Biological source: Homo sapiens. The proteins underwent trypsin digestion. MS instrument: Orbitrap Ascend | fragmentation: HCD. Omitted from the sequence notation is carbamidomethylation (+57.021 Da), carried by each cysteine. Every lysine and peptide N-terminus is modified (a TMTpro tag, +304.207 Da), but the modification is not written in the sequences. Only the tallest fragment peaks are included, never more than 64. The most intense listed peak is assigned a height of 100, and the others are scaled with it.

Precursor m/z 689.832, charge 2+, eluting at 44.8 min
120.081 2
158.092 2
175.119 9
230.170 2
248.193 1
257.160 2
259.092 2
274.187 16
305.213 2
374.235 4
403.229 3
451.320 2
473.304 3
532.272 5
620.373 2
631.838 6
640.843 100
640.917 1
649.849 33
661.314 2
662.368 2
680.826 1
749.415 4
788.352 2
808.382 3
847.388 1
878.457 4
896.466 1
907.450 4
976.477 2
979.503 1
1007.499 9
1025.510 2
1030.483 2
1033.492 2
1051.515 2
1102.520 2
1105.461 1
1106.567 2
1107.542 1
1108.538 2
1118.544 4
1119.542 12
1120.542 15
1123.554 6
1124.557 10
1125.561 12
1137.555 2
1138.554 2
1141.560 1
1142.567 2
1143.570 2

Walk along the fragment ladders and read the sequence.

The neutral mass of the precursor (m/z 689.832, 2+) is 1377.649 Da.

y ions: C-terminus first, starting mass water plus a proton (19.018):
y1 175.119: +156.101 = R
y2 274.187: +99.068 = V
y3 403.229: +129.042 = E
y4 532.272: +129.043 = E
y5 661.314: +129.042 = E
y6 808.382: +147.068 = F
y7 907.450: +99.068 = V
From the final y ion to the full peptide (MH+): 471.21 = S(+79.97) with the terminal +304.21

The peptide comes out as S[Phospho]VFEEEVR, calculated mass 1377.650 Da.

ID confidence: high
Assignments:
immonium F: 120.081
y1-NH3: 158.092
y1: 175.119
y2-NH3: 257.160
int EE: 259.092
y2: 274.187
cleaved tag: 305.213
y3: 403.229
b2-H3PO4: 473.304
y4: 532.272
b3-H3PO4: 620.373
precursor-H3PO4 2+: 640.843
y5: 661.314
precursor-H2O 2+: 680.826
b4-H3PO4: 749.415
y6: 808.382
b4: 847.388
b5-H3PO4: 878.457
y7: 907.450
b6-H3PO4: 1007.499
b7-H3PO4: 1106.567